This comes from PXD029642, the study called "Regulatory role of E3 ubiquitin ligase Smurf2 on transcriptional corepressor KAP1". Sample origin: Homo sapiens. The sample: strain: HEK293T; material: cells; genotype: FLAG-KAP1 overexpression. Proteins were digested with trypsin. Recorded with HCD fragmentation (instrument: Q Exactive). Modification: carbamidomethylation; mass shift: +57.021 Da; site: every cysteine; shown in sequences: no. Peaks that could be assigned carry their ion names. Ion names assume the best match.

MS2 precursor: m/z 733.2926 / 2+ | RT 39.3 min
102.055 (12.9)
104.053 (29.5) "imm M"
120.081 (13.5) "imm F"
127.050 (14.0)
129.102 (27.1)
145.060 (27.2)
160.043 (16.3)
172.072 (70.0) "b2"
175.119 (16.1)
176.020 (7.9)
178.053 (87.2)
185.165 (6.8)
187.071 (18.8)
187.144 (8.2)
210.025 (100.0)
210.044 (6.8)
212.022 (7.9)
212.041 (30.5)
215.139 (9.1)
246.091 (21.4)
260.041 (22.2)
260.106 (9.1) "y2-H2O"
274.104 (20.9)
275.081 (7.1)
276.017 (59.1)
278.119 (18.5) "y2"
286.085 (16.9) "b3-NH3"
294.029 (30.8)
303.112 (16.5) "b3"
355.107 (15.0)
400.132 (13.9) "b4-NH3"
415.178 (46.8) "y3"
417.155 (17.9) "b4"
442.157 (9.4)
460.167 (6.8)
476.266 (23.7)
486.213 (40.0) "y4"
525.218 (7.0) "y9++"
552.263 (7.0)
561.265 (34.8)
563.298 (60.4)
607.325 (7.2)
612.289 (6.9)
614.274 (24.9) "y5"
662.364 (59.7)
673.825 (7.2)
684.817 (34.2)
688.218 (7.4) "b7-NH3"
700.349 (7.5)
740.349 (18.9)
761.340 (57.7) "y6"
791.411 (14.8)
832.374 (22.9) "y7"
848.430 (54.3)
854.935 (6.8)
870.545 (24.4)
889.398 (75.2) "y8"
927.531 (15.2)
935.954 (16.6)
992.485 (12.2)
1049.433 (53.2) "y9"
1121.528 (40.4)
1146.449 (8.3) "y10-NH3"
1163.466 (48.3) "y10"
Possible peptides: {"GNMNCGAFQAHQM": "99%"}
Mods: only the fixed ones | Formula: C58H88N20O19S3 | Explained intensity: 36% | Cleavages seen: 10 of 12 | From protein: E3 ubiquitin-protein ligase TRIM33 (TRIM33, Q9UPN9) | Observed mass: 1464.571 Da | Residues whose order the peaks leave open: G1-N2, Q12-M13